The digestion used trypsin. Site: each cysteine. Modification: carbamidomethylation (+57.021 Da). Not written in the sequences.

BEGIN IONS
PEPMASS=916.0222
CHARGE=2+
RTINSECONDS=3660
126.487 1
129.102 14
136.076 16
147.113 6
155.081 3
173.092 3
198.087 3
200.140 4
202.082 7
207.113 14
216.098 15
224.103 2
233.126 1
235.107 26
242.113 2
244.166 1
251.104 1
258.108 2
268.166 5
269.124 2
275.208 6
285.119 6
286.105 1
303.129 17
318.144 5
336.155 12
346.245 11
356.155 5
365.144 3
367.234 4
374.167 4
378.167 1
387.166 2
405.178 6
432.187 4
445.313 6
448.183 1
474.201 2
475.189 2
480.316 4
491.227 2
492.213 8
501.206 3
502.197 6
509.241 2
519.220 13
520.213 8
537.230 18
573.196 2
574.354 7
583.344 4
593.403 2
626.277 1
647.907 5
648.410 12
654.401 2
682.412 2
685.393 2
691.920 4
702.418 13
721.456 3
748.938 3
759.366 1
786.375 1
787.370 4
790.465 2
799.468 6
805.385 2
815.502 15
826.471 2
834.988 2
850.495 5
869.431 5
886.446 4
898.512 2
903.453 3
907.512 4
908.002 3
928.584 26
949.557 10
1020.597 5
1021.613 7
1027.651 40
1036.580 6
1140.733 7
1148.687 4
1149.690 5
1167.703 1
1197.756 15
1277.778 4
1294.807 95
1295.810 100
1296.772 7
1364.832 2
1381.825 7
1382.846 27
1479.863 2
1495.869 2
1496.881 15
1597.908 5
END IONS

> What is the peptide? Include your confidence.
YATNSPGIVLLQEVAKK (near certain, 99%)

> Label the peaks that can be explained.
1295.810 y12 M+1
1294.807 y12
1027.651 y9
928.584 y8
235.107 b2
537.230 b5
303.129 int. TNS
136.076 imm(Y)
815.502 y7
1197.756 y11
216.098 int. TN
129.102 y1-H2O
207.113 a2
702.418 y6
519.220 b5-H2O
336.155 b3
346.245 y3
574.354 y5
1140.733 y10
202.082 int. NS
445.313 y4
285.119 int. TNS-H2O
275.208 y2
147.113 y1
647.907 y12^2
318.144 b3-H2O
268.166 int. PGI
356.155 int. NSPG
200.140 int. AK
907.512 p-NH3^2
367.234 int. PGIV
1277.778 y12-NH3
432.187 b4-H2O
374.167 int. ATNS
480.316 int. PGIVL
155.081 int. PG
173.092 int. AT
903.453 b9
198.087 int. TN-H2O
258.108 int. QE
685.393 y6-NH3
682.412 y13-H2O^2
1495.869 y14
593.403 int. PGIVLL
224.103 int. SPG-H2O
242.113 int. SPG
786.375 b8-H2O

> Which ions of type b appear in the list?
b2, b3, b5 and b9.